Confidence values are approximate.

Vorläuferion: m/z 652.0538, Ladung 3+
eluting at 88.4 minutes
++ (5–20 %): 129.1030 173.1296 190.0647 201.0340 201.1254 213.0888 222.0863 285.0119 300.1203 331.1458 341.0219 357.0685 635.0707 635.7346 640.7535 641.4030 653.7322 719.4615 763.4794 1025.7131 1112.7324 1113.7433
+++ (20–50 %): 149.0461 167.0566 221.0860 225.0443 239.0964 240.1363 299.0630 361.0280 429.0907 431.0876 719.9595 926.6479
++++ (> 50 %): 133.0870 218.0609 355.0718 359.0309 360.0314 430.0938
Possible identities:
#1 GC[+57.0215]IVSPDLSVLNLVIVKK, probability 0.90
Mods: carbamidomethylation on C2 | Molecular formula: C88H156N22O25S | Theoretical neutral mass: 1953.1333 Da | Matched intensity: 18% | Bond coverage: 5 of 17 | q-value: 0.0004 | Order not shown by the fragments: G1-C2, V4-S5, P6-S9, L11-K18
Marked peaks: 926.6479 y8; 1025.7131 y9; 719.4615 y13^2; 218.0609 b2; 331.1458 b3; 129.1030 y1-18; 190.0647 a2; 719.9595 y13^2+i

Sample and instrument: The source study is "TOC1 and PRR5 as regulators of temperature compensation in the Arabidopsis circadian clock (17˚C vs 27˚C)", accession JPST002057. Organism of origin: Arabidopsis thaliana. The digestion used trypsin. The spectra come from Orbitrap Exploris 480, and fragmentation was by HCD.